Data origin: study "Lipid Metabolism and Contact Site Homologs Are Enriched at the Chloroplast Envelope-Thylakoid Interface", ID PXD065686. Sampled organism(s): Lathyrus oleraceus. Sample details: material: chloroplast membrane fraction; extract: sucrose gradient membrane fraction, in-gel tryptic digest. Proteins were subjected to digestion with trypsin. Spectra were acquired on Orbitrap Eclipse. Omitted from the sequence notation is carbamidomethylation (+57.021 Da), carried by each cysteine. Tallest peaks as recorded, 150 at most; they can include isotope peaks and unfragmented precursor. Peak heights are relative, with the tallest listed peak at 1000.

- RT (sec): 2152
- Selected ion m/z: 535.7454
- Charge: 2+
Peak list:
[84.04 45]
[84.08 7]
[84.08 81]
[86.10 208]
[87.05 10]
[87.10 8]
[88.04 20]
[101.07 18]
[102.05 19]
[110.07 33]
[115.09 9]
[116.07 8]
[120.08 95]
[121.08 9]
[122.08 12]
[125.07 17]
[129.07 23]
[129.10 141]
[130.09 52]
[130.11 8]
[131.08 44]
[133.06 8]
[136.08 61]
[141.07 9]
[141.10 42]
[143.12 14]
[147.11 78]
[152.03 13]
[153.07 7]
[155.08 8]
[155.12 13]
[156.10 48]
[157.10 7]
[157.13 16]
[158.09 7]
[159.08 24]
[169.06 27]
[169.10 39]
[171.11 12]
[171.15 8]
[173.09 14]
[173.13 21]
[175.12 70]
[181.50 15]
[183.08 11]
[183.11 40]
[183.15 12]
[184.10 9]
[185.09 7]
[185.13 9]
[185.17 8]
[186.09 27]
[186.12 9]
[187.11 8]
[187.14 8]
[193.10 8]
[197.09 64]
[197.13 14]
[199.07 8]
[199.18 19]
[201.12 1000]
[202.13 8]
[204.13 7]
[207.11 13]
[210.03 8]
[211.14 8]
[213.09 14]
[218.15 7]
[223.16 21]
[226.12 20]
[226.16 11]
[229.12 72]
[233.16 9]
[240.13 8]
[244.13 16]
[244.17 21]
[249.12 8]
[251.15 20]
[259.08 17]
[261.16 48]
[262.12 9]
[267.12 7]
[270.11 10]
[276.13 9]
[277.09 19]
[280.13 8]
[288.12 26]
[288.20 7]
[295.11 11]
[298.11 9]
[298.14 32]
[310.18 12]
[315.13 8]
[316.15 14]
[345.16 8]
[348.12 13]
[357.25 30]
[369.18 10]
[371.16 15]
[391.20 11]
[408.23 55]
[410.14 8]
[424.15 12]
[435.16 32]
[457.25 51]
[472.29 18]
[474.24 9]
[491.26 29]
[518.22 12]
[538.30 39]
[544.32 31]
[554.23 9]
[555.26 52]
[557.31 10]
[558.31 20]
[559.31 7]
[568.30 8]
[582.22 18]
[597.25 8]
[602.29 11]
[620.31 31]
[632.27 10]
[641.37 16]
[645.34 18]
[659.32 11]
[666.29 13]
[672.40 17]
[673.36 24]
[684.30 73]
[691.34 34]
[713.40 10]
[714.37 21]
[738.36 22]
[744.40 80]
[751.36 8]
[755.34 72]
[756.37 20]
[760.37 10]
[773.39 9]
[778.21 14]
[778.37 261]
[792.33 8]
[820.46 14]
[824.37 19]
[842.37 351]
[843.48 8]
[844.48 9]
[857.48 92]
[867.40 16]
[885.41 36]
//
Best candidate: DISAEM[Oxidation]FNK (near certain)
Calculated monoisotopic mass: 1069.4750 Da | Precursor error: +1.2 ppm | Share of listed intensity explained: 64% | Protein's organism: Pisum sativum | Observed mass: 1069.476 Da | Residues whose order the peaks leave open: D1-I2
Peak labels:
201.12 → a_2
842.37 → y_7
778.37 → y_7-CH4SO
86.10 → immonium L/I
129.10 → y_1-H2O
120.08 → immonium F
84.08 → immonium K-NH3
147.11 → y_1
684.30 → y_5
755.34 → y_6
229.12 → b_2
408.23 → y_3
130.09 → y_1-NH3
555.26 → y_4
261.16 → y_2
84.04 → immonium E-H2O
131.08 → internal SA-CO
691.34 → y_6-CH4SO
298.14 → b_3-H2O
435.16 → internal SAEM[Oxidation]
620.31 → y_5-CH4SO
491.26 → y_4-CH4SO
288.12 → internal SAE
159.08 → internal SA
88.04 → a_1
277.09 → internal EM[Oxidation]
824.37 → y_7-H2O
102.05 → immonium E
259.08 → internal EM[Oxidation]-H2O
244.13 → y_2-NH3
316.15 → b_3
666.29 → y_5-H2O
348.12 → internal AEM[Oxidation]
424.15 → internal EM[Oxidation]F
295.11 → internal M[Oxidation]F
391.20 → y_3-NH3
369.18 → b_4-H2O
270.11 → internal SAE-H2O
87.05 → immonium N
121.08 → immonium F M+1
141.07 → internal SA-H2O
262.12 → internal FN
792.33 → b_7-H2O
87.10 → immonium L/I M+1
202.13 → a_2 M+1
130.11 → y_1-H2O M+1
267.12 → internal M[Oxidation]F-CO